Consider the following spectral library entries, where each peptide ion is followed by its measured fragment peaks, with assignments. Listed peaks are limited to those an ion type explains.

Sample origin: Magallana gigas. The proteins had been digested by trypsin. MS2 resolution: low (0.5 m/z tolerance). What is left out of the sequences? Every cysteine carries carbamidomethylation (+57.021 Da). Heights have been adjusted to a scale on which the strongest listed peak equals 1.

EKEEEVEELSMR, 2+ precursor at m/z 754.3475
393.28|0.05 "y(3)"
506.25|0.04 "y(4)"
635.34|0.06 "y(5)"
726.29|0.04 "b(6)-H2O"
745.42|1.00 "prec-H2O++"
764.41|0.09 "y(6)"
765.51|0.04 "y(6) iso1"
863.40|0.08 "y(7)"
864.37|0.04 "y(7) iso1"
992.40|0.06 "y(8)"
1121.47|0.07 "y(9)"
1122.46|0.03 "y(9) iso1"
1250.46|0.08 "y(10)"
1251.55|0.03 "y(10) iso1"
Confidence: secure

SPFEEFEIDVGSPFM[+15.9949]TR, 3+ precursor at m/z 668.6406
334.37|0.39 "y(5)++"
446.72|0.26 "y(8)-H2O++"
547.61|0.19 "b(9)++"
570.29|0.22 "y(4)"
590.28|0.20 "b(5)"
597.42|0.74 "b(10)++"
625.86|0.83 "b(11)++"
660.40|0.30 "b(12)-H2O++"
754.32|0.31 "y(6)"
763.54|0.20 "y(13)-H2O++"
811.44|0.89 "y(7)"
812.39|0.21 "y(7) iso1"
866.37|0.54 "b(7)"
867.38|0.21 "b(7) iso1"
979.36|0.27 "b(8)"
1094.46|1.00 "b(9)"
1095.45|0.47 "b(9) iso1"
1193.57|0.19 "b(10)"
Confidence: secure

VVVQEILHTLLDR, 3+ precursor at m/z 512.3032
171.21|0.05 "a(2)"
199.08|0.07 "b(2)"
377.67|0.03 "y(6)++"
403.29|0.04 "y(3)"
446.39|0.11 "y(11)+++"
491.04|0.04 "y(8)++"
566.90|0.03 "b(10)++"
619.47|0.17 "y(10)++"
660.07|0.05 "y(11)-H2O++"
669.06|1.00 "y(11)++"
718.60|0.06 "y(12)++"
Confidence: secure

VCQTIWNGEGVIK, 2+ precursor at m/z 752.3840
584.31|0.18 "b(5)-H2O"
602.33|0.27 "b(5) or y(6)"
623.00|0.06 "y(11)++"
702.76|0.05 "y(12)++"
716.48|0.16 "y(7)"
717.55|0.09 "y(7) iso1"
743.79|1.00 "prec-H2O++"
902.48|0.80 "y(8)"
903.50|0.37 "y(8) iso1"
1015.58|0.12 "y(9)"
1116.59|0.11 "y(10)"
1244.65|0.19 "y(11)"
1245.74|0.12 "y(11) iso1"
Confidence: secure